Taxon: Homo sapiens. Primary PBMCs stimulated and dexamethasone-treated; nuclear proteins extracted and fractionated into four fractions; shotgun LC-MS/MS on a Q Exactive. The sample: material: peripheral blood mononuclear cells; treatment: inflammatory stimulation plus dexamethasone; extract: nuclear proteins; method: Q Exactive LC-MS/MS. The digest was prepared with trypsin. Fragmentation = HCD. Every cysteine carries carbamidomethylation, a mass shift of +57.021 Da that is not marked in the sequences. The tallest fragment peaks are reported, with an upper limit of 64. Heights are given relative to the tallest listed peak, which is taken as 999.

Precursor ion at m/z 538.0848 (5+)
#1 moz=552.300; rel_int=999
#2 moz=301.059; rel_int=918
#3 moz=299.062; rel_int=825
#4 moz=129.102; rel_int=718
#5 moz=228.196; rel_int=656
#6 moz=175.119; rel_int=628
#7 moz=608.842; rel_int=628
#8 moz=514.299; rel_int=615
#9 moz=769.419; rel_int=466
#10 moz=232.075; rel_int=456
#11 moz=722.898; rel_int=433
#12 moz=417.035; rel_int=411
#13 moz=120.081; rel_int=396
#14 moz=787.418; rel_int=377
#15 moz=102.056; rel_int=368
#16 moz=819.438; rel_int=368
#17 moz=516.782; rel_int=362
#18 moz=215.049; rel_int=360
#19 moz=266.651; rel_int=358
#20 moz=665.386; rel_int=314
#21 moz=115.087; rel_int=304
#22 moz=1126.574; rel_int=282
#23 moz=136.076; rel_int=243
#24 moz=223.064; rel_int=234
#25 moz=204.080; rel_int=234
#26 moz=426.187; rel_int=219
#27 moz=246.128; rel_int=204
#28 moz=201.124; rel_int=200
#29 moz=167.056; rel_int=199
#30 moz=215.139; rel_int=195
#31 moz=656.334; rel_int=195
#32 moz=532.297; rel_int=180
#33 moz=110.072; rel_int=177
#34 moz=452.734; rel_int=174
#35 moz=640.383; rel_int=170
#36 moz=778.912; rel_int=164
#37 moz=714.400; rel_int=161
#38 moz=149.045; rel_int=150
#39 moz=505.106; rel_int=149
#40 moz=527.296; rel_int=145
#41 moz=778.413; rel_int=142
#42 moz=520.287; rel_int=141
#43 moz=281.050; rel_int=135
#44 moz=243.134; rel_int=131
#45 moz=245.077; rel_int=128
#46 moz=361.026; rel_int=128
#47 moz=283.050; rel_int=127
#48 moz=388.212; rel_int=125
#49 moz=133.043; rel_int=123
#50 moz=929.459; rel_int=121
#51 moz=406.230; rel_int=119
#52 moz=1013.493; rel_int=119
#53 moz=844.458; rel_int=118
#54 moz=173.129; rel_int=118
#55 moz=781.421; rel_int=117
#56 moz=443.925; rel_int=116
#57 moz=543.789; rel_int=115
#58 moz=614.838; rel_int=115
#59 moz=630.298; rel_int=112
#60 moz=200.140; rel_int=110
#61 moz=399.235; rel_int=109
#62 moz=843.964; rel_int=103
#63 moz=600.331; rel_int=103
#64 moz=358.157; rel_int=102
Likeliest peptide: ACLERIQELEDLLAKEKDNSRR 99%
Intensity explained: 42% | Bond coverage: 14 of 21 | Organism: Homo sapiens | Measured neutral mass: 2685.388 Da | Order not shown by the fragments: A1-C2, E4-R5, I6-E8, K17-D18, N19-R21
Ion assignments: imm. E at 102.056, imm. C(cam) at 133.043, y(1) at 175.119, a(2) at 204.080, b(2) at 232.075, y(4)²⁺ at 266.651, y(6)²⁺ at 388.212, internal-LER at 399.235, y(10)³⁺ at 406.230, y(11)³⁺ at 443.925, y(7)²⁺ at 452.734, y(8)²⁺ at 516.782, internal-ERIQ at 527.296, y(4) at 532.297, y(9)-NH3²⁺ at 543.789, y(9)²⁺ at 552.300, y(10)-NH3²⁺ at 600.331, y(10)²⁺ at 608.842, b(5) at 630.298, y(11)²⁺ at 665.386, y(12)²⁺ at 722.898, y(13)-H2O²⁺ at 778.413, y(13)-NH3²⁺ at 778.912, y(19)³⁺ at 781.421, y(13)²⁺ at 787.418, y(14)²⁺ at 843.964, b(19)-NH3²⁺ at 1126.574